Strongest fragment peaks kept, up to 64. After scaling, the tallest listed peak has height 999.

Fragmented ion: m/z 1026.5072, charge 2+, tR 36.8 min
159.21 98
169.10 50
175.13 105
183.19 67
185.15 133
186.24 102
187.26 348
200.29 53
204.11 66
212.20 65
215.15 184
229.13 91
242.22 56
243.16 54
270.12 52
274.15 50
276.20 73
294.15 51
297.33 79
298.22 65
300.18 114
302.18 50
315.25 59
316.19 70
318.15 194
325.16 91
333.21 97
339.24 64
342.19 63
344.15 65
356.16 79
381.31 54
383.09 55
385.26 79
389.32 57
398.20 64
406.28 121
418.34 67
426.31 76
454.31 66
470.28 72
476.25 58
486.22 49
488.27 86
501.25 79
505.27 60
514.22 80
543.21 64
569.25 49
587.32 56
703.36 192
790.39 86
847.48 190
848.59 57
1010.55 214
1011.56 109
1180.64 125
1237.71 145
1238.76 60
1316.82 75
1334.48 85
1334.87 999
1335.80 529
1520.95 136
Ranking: {"TITTDWPGGIYGSPTVSGSR": "almost certain"}
Modified residues: none
Elemental formula: C90H138N24O31
Calculated mass: 2050.9960 Da
Precursor mass error: +1.9 ppm
Explained intensity: 58%
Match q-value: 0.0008
Protein's organism: Apis mellifera
Measured neutral mass: 2051.000 Da
Peak labels: imm W at 159.21, y1 at 175.13, a2 at 187.26, b2 at 215.15, y3-NH3 at 302.18, b3 at 316.19, y4 at 406.28, y5-NH3 at 488.27, y5 at 505.27, b5-H2O at 514.22, y7 at 703.36, y8 at 790.39, y9 at 847.48, y9 13C at 848.59, y10 at 1010.55, y10 13C at 1011.56, y12 at 1180.64, y13 at 1237.71, y13 13C at 1238.76, y14-H2O at 1316.82, y14 at 1334.87, y14 13C at 1335.80, y15 at 1520.95

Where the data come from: Organism: Apis mellifera. Sample conditions: material: hemocytes; extract: cell-surface tryptic shaving peptides. Peptides were generated by digestion with trypsin. Mass spectrometer Orbitrap Exploris 240, fragmentation HCD. The fragment scans are low resolution (about ±0.5 m/z).